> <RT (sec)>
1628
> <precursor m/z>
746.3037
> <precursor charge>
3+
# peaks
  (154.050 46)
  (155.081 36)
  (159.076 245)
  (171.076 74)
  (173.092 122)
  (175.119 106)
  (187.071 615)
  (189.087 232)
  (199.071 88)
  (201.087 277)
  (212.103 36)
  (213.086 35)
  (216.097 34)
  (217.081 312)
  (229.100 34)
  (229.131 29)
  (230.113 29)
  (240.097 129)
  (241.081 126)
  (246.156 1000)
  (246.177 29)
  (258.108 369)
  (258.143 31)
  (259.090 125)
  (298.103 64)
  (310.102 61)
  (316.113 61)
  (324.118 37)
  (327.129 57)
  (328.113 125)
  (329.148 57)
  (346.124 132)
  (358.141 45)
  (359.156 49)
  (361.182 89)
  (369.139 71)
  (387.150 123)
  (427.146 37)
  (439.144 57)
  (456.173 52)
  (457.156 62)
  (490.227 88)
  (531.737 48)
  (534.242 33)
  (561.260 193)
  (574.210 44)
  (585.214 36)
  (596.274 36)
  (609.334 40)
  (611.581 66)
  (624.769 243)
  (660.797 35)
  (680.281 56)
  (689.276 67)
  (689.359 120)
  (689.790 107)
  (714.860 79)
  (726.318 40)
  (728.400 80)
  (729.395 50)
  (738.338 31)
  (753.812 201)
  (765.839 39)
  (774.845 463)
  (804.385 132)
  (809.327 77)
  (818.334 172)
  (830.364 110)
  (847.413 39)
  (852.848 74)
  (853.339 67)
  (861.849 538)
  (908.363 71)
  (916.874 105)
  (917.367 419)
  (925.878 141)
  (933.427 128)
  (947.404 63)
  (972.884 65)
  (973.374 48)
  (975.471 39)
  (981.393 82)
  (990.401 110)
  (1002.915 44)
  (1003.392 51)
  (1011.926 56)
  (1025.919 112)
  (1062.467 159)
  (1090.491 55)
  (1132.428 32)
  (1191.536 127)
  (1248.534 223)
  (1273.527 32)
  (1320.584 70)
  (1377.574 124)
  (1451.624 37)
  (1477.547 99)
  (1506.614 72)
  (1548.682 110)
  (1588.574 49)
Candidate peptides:
1. GEAEQSEEEGEEEDKAEDAR	confident, 99%
Elemental formula: C86H133N25O45; Calculated monoisotopic mass: 2235.8887 Da; Share of listed intensity explained: 65%; Bond coverage: 17 of 19; Source protein: Microtubule-associated protein 1B (Map1b, P14873); Residues: 1008-1027; Precursor neutral mass: 2235.889 Da
Ion assignments: 175.119 y1, 246.156 y2, 361.182 y3, 490.227 y4, 561.260 y5, 689.359 y6, 804.385 y7, 933.427 y8, 1062.467 y9, 531.737 y9 2+, 1248.534 y11, 624.769 y11 2+, 1377.574 y12, 1506.614 y13, 753.812 y13 2+, 818.334 y14 2+, 861.849 y15 2+, 925.878 y16 2+, 990.401 y17 2+, 1025.919 y18 2+, 187.071 b2, 258.108 b3, 387.150 b4, 229.131 y2-NH3, 680.281 y12-H2O 2+, 809.327 y14-H2O 2+, 852.848 y15-H2O 2+, 853.339 y15-NH3 2+, 916.874 y16-H2O 2+, 917.367 y16-NH3 2+, 981.393 y17-H2O 2+, 240.097 b3-H2O, 369.139 b4-H2O, 585.214 b6-NH3, 159.076 a2, 230.113 a3, 359.156 a4, 173.092 int EA-CO, 201.087 int EA, 216.097 int QS, 241.081 int EE-H2O, 259.090 int EE, 298.103 int EEG-H2O, 316.113 int EEG, 329.148 int AEQ
Looks chimeric with: SEESEEPMETDQNAKEEEK, charge 3, m/z 746.98; its peaks: 217.081 b2, 346.124 b3, 534.242 y4, 847.413 y7, 975.471 y8, 1320.584 y11, 1451.624 y12, 1548.682 y13

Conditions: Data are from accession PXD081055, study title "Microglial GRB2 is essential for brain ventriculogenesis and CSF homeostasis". Sample: Mus musculus. Sample details: material: whole brain; genotype: microglia-specific Grb2 knockout (Cx3cr1-Cre Grb2 fl/fl); health: hydrocephalus. enzyme=trypsin. Mass spectrometer: Q Exactive Plus. Fragmentation method: HCD.